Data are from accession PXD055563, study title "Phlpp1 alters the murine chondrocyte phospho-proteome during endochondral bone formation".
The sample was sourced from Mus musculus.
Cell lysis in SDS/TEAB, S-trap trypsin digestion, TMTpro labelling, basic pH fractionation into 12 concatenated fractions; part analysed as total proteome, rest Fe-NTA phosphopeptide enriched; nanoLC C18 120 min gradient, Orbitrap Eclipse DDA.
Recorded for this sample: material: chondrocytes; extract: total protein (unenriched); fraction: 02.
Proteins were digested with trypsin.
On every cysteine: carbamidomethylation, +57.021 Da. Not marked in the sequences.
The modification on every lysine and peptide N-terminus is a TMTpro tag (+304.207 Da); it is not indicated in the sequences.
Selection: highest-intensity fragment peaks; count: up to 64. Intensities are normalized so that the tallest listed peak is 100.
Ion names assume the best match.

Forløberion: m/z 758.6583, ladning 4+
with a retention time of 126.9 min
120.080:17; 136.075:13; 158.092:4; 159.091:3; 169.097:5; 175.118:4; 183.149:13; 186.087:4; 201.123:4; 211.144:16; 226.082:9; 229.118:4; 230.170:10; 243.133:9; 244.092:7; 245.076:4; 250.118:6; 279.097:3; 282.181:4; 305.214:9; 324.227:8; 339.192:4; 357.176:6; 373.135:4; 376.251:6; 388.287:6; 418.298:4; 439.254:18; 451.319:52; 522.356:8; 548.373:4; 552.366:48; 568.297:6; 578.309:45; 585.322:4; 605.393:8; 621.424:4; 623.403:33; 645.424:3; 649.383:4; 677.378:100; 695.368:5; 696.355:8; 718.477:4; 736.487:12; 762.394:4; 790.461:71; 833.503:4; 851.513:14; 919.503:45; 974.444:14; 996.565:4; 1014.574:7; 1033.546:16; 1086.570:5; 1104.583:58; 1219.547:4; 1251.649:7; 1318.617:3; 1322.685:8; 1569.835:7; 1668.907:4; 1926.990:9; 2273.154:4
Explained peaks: y1 at 451.319; y2 at 552.366; y3 at 623.403; y4 at 736.487; y5 at 851.513; y6 at 1014.574; b1 at 376.251; b3 at 578.309; b4 at 677.378; b5 at 790.461; b6 at 919.503; b7 at 1033.546; b8 at 1104.583; b9 at 1251.649; b10 at 1322.685; y3-H2O at 605.393; y4-H2O at 718.477; y5-H2O at 833.503; y6-H2O at 996.565; b8-H2O at 1086.570; a4 at 649.383; NA-CO internal at 158.092; AP internal at 169.097; PL-CO internal at 183.149; NA internal at 186.087; LD-CO internal at 201.123; PL internal at 211.144; EN-H2O internal at 226.082; LD internal at 229.118; LE internal at 243.133; EN internal at 244.092; DE internal at 245.076; YD internal at 279.097; APL internal at 282.181; PLL internal at 324.227; LEN internal at 357.176; DEQ internal at 373.135; PLLD internal at 439.254; PLLDE internal at 568.297; PLLDEQ internal at 696.355; imm(F) at 120.080; imm(Y) at 136.075; tag ion at 305.214
Best match: ASDVLENAFAPLLDEQYDLATK - confident
Modifications: only the fixed ones; Molecular formula: C124[13C]14H217N27[15N]4O44; Monoisotopic mass: 3030.6047 Da; Precursor error: -0.2 ppm; Bonds covered: 15 of 21; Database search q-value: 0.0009; Taxon: Mus musculus; Precursor neutral mass: 3030.604 Da; Order not shown by the fragments: S2-D3, P11-Q16